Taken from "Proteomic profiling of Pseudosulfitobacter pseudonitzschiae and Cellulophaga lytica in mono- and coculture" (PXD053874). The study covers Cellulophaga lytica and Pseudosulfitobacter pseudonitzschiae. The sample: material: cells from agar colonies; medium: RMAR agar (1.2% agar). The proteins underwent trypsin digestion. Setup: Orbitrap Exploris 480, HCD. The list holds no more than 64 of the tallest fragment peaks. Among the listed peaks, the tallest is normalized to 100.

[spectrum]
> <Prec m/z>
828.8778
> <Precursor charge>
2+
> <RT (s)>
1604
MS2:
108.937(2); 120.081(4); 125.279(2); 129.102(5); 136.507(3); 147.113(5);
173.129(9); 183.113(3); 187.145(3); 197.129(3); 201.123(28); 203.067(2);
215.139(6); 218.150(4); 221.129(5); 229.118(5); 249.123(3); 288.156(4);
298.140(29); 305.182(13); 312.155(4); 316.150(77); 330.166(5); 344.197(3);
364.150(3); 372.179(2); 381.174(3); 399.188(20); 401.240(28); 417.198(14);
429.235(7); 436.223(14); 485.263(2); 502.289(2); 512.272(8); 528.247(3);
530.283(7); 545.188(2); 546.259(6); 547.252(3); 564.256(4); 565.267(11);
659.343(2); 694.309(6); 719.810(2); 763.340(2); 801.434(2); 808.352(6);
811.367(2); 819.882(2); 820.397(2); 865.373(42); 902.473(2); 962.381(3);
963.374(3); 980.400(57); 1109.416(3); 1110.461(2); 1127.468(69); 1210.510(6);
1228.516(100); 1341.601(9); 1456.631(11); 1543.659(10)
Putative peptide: ISDITFDGNEEMSAK (99%)
Modifications: none | Calculated mass: 1655.7349 Da | Order not shown by the fragments: none
Fragment ions: y11 (1228.516) | b3 (316.150) | y10 (1127.468) | y9 (980.400) | y8 (865.373) | b3-H2O (298.140) | a4 (401.240) | b2 (201.123) | y4 (436.223) | int. SDIT (417.198) | y3 (305.182) | y5 (565.267) | y13 (1456.631) | y14 (1543.659) | y12 (1341.601) | a2 (173.129) | b5-H2O (512.272) | b4 (429.235) | b5 (530.283) | y11-H2O (1210.510) | y6 (694.309) | y7 (808.352) | int. IT (215.139) | int. DIT (330.166) | int. TF-CO (221.129) | y1-H2O (129.102) | int. DI (229.118) | y1 (147.113) | y2 (218.150) | int. DIT-H2O (312.155) | a3 (288.156) | immonium F (120.081) | int. IT-H2O (197.129) | int. IT-CO (187.145) | int. TF (249.123) | y9-NH3 (963.374) | b2-H2O (183.113) | int. TFD (364.150) | y9-H2O (962.381) | y5-H2O (547.252) | int. SD (203.067) | b6-H2O (659.343) | a5 (502.289) | y13-H2O++ (719.810)